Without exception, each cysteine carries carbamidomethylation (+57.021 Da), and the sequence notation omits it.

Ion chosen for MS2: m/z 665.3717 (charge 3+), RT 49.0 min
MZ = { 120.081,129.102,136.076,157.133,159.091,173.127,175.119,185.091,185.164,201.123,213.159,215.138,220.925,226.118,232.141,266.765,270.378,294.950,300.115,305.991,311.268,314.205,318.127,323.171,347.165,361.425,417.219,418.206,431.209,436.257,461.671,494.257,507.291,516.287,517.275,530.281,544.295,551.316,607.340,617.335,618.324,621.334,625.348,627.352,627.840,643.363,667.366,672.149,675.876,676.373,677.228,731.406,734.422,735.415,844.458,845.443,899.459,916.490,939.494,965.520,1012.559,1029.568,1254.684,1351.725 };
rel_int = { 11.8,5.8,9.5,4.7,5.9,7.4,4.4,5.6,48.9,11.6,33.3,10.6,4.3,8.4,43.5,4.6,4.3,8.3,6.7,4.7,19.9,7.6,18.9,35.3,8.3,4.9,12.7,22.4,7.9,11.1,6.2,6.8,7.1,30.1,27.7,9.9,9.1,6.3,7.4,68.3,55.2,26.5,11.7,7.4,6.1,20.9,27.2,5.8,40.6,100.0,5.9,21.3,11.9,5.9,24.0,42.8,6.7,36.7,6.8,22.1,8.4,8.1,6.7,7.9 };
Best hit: LVTTDLPPQLANLTVAN(+0.98)GR
Assignment confidence: firm
Modifications: deamidation on N17
Formula: C87H148N24O29
Theoretical neutral mass: 1993.0844 Da
Precursor mass error: +4.4 ppm
Intensity explained: 67%
Backbone bonds with an ion: 15 of 18
Protein match: Mediator of RNA polymerase II transcription subunit 14 (MED14, O60244)
Measured neutral mass: 1993.093 Da
Residues whose order the peaks leave open: L1-V2, T4-D5, P8-Q9
Fragment ions: y1 at 175.12 | y2 at 232.14 | y3 at 347.17 | y4 at 418.21 | y5 at 517.28 | y6 at 618.32 | y7 at 731.41 | y8 at 845.44 | y9 at 916.49 | y10 at 1029.57 | y12 at 1254.68 | y12++ at 627.84 | y13 at 1351.73 | y13++ at 676.37 | b2 at 213.16 | b3 at 314.21 | b5 at 530.28 | b6 at 643.36 | b9 at 965.52 | y9-NH3 at 899.46 | y10-NH3 at 1012.56 | y13-H2O++ at 667.37 | b6-H2O at 625.35 | a2 at 185.16 | internal VT-CO at 173.13 | internal VT at 201.12 | internal LT at 215.14 | internal PQ at 226.12 | internal TTD at 318.13 | internal PPQ at 323.17 | internal LPPQ at 436.26 | internal PPQLA at 507.29 | internal PPQLAN at 621.33

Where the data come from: The sample originates from Homo sapiens. Digestion enzyme: trypsin. Peptides were fragmented with HCD.